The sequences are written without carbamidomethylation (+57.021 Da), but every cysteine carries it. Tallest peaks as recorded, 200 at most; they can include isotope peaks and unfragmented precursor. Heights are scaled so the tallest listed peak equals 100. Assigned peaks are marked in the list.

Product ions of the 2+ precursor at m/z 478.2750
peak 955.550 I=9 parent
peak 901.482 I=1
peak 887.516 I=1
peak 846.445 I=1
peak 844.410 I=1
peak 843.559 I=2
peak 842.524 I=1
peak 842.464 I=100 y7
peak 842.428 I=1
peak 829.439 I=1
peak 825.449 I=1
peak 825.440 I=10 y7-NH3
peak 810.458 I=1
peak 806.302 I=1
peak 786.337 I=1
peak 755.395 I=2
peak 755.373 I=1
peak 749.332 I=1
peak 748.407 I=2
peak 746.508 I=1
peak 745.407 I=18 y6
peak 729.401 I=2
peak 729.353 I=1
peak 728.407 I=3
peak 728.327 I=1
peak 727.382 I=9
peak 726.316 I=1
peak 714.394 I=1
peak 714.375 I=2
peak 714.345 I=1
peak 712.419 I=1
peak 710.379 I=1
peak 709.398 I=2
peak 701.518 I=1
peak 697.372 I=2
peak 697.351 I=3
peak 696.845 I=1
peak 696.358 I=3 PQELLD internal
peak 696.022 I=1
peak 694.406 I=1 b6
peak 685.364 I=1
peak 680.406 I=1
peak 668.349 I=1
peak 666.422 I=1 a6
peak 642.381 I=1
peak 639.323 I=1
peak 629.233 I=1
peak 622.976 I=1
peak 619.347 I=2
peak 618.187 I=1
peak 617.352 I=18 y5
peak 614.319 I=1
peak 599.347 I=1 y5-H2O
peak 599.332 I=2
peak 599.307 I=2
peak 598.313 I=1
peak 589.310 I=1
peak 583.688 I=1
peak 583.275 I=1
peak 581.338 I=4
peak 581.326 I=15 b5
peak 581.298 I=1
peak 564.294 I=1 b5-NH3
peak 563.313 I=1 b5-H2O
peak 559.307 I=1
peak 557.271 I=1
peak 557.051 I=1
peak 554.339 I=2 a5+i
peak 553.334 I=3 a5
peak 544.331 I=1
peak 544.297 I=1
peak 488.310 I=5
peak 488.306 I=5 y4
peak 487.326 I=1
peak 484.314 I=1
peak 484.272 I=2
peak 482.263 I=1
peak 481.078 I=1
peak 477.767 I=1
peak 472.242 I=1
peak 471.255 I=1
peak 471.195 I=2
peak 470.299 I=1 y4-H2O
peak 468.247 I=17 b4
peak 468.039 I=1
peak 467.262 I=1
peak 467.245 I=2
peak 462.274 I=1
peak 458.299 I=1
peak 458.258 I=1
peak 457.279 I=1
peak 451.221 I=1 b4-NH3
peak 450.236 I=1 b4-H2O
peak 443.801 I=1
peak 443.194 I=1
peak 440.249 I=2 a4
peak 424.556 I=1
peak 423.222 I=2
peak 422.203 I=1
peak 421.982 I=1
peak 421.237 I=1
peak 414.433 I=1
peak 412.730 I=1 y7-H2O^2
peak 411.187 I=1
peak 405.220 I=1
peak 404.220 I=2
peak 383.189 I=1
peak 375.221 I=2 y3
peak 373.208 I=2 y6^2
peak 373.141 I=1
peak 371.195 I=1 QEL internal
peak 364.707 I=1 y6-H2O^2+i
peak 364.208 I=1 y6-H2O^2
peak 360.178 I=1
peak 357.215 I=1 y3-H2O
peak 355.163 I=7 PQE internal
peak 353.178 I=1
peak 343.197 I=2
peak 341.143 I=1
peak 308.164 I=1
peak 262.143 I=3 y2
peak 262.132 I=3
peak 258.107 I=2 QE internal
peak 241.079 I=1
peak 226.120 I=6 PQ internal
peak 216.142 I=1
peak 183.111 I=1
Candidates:
1) IPQELLDK (0.99)
Modified residues: none; Chemical formula: C43H74N10O14; Matched intensity: 68%; Backbone bonds with an ion: 6 of 7; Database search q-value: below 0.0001; Protein: ABC transporter, periplasmic substrate-binding protein (BruAb2_0113, Q579X1); Protein's organism: Brucella abortus; Neutral mass: 954.535 Da; Order not fixed by the main ion series: D7-K8

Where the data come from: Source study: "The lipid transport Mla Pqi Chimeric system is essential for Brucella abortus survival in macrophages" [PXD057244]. Species of origin: Brucella abortus. Experimental condition: material: cell lysate; extract: Strep-tag affinity pull-down of MpcA (MagStrep XT beads). Digested with trypsin. The peptides were measured on timsTOF Pro.